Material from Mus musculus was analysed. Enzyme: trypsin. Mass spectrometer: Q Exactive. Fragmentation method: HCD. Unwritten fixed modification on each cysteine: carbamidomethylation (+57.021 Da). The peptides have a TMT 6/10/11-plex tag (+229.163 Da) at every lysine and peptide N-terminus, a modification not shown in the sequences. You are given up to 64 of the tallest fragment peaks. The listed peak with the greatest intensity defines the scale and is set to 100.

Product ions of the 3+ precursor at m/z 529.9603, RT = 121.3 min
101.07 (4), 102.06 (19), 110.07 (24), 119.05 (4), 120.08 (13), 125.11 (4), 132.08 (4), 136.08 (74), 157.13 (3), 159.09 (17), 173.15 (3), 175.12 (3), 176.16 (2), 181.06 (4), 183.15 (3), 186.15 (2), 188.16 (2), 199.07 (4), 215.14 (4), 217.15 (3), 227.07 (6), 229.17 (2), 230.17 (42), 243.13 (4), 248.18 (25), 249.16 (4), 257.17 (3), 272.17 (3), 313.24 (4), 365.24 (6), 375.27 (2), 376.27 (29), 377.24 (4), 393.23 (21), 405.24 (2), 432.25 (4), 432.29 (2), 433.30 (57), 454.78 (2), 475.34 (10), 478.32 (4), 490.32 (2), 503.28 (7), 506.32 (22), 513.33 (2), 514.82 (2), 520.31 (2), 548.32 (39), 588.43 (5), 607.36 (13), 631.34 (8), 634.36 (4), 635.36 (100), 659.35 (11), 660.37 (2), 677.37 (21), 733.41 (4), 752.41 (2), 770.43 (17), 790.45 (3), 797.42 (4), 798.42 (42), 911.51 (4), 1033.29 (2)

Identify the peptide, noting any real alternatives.
YLEYLEDGK, near certain

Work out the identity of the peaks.
102.06 E immonium, 136.08 Y immonium, 215.14 int(LE-CO), 217.15 y2++, 230.17 intact tag, 243.13 int(LE), 365.24 a1, 376.27 y1, 393.23 b1, 433.30 y2, 478.32 a2, 506.32 b2, 548.32 y3, 607.36 a3, 635.36 b3, 659.35 y4-H2O, 677.37 y4, 770.43 a4, 790.45 y5, 798.42 b4, 911.51 b5

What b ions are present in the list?
b1, b2, b3, b4 and b5.

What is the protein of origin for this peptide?
WD repeat-containing protein 26 (Wdr26, Q8C6G8), residues 200 to 208.